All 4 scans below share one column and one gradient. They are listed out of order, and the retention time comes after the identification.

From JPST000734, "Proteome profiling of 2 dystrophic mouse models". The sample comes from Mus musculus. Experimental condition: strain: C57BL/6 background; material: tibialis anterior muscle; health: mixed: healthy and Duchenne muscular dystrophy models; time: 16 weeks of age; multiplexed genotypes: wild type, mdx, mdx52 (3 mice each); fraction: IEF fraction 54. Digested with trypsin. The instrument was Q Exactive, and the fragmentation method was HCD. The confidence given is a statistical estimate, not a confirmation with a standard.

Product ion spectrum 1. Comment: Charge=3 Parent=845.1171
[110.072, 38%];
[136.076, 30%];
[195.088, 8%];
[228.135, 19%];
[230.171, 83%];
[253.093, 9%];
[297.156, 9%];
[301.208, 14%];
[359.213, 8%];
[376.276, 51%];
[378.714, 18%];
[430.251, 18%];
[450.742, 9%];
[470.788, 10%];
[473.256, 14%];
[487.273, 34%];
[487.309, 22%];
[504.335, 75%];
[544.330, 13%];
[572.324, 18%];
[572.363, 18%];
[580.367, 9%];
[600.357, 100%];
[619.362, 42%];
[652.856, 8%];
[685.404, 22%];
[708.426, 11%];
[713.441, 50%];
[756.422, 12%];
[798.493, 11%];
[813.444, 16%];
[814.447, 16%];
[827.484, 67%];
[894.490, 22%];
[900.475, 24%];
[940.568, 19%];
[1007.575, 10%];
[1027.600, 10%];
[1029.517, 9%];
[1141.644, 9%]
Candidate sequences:
#1 [TMT6plex]-AEGLINLSNYSLESGHDQK[TMT6plex], 0.99
Explained peaks:
110.072  imm. H
136.076  imm. Y
195.088  internal-GH
228.135  internal-IN
230.171  whole tag
253.093  internal-HD
301.208  b1
376.276  y1
378.714  y4(2+)
430.251  b2
450.742  y6(2+)
487.273  b3
487.309  y2-17
504.335  y2
572.363  a4
600.357  b4
619.362  y3
713.441  b5
756.422  y4
813.444  y5
814.447  y5+i
827.484  b6
900.475  y6
940.568  b7
1027.600  b8
1029.517  y7
1141.644  b9
Recorded at 48.4 min

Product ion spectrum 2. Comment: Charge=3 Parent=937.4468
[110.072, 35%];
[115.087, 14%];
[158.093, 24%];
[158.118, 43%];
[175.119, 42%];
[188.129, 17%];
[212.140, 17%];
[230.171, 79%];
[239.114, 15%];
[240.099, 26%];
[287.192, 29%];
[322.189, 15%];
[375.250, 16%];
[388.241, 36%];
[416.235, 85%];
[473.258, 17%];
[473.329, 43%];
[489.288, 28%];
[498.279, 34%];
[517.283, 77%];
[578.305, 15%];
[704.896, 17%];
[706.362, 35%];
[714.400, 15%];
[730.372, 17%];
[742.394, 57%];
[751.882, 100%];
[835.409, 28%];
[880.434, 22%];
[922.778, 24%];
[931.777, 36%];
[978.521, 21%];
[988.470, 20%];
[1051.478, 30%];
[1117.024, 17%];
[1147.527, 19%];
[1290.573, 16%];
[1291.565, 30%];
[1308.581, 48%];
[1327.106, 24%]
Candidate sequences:
#1 [TMT6plex]-GETPQPRPGHTDQESEEQQQFR, 0.99
Explained peaks:
110.072  imm. H
158.093  y1-17
175.119  y1
230.171  whole tag
239.114  internal-HT
287.192  b1
322.189  y2
388.241  a2
416.235  b2
489.288  a3
498.279  b7(2+)
517.283  b3
578.305  y4
706.362  y5
714.400  a5
742.394  b5
751.882  b12(2+)
835.409  y6
880.434  b14(2+)
931.777  p-17(3+)
978.521  b7-17
988.470  b16(2+)
1051.478  y8
1117.024  b18(2+)
1147.527  y19(2+)
1290.573  y10-18
1291.565  y10-17
1308.581  y10
Recorded at 18.8 min

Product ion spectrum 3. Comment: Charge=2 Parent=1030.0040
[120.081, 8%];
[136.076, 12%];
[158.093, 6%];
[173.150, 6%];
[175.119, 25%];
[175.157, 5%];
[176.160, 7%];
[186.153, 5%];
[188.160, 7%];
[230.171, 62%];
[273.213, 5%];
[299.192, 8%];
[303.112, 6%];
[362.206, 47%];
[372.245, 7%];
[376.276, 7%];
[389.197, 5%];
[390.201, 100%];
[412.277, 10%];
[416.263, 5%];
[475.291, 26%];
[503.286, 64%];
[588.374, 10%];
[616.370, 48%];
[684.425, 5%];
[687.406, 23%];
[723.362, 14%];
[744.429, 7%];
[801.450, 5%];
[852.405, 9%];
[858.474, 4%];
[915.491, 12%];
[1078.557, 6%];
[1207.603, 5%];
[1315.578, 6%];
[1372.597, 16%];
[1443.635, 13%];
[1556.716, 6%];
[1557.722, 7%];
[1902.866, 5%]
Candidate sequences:
#1 [TMT6plex]-C[Carbamidomethyl]LLAGGGGYEEFC[Carbamidomethyl]AAVR, 0.99
Explained peaks:
120.081  imm. F
136.076  imm. Y
158.093  y1-17
175.119  y1
230.171  whole tag
303.112  internal-C[Carbamidomethyl]AA
362.206  a1
390.201  b1
416.263  y4
475.291  a2
503.286  b2
588.374  a3
616.370  b3
687.406  b4
723.362  y6
744.429  b5
801.450  b6
852.405  y7
858.474  b7
915.491  b8
1078.557  b9
1207.603  b10
1315.578  y12
1372.597  y13
1443.635  y14
1556.716  y15
1557.722  y15+i
Recorded at 51.4 min

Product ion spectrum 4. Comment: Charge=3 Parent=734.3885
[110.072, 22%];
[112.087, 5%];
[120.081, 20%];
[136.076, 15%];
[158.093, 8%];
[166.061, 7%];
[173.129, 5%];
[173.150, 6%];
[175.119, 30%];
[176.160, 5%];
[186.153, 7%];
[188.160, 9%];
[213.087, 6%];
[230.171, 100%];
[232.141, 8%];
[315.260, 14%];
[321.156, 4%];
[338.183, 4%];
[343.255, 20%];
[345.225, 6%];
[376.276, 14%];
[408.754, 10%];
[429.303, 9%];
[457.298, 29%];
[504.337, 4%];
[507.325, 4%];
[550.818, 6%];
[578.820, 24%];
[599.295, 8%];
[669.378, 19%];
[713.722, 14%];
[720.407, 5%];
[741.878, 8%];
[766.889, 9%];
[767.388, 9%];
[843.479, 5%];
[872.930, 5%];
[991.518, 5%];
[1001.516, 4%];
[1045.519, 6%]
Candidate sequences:
#1 [TMT6plex]-LNPDFNDAK[TMT6plex]ENFYR, 0.99
Explained peaks:
112.087  imm. R-17
120.081  imm. F
136.076  imm. Y
158.093  y1-17
175.119  y1
213.087  internal-PD
230.171  whole tag
315.260  a1
321.156  y2-17
338.183  y2
343.255  b1
429.303  a2
457.298  b2
578.820  y7(2+)
599.295  y4
669.378  b4
766.889  y10(2+)
767.388  y10(2+)+i
872.930  y12(2+)
1045.519  b7
Recorded at 45.6 min